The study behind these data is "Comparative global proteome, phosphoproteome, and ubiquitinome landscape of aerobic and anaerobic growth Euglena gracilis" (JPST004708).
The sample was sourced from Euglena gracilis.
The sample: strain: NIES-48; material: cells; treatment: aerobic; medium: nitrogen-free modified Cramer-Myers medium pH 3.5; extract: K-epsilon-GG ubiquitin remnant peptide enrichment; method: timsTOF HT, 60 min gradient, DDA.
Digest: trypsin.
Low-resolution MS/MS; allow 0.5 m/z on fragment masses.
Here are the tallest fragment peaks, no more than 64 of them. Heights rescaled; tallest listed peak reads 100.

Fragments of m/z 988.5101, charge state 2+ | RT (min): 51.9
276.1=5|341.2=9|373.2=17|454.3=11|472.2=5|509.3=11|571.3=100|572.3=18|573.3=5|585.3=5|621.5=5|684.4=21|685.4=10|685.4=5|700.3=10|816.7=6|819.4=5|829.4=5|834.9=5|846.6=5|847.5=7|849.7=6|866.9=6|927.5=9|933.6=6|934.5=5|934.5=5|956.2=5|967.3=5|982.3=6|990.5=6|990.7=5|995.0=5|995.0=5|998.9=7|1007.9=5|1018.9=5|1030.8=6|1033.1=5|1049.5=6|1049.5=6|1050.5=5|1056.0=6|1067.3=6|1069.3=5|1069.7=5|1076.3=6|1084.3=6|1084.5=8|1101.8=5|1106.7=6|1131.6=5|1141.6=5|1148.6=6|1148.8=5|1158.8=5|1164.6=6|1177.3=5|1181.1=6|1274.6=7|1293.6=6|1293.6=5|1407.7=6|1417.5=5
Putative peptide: ILNLMDQVDSYIPTPTR
Reliability: 0.99
Calculated monoisotopic mass: 1975.0085 Da; Matched intensity: 49%; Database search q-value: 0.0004; Source protein: Elongation factor Tu, chloroplastic (tufA, P02991); Location: 199-215; Observed mass: 1975.006 Da; Residues whose order the peaks leave open: I1-N3, D9-S10, P13-T14, T16-R17
Matched peaks: y2 = 276.1; y3 = 373.2; y5 = 571.3; y6 = 684.4; y7 = 847.5; y9 = 1049.5; y10 = 1148.6; b3 = 341.2; b4 = 454.3; b5 = 585.3; b6 = 700.3; b8 = 927.5; y7-H2O = 829.4; y10-NH3 = 1131.6; b11-H2O = 1274.6; y5 iso1 = 572.3; y6 iso1 = 685.4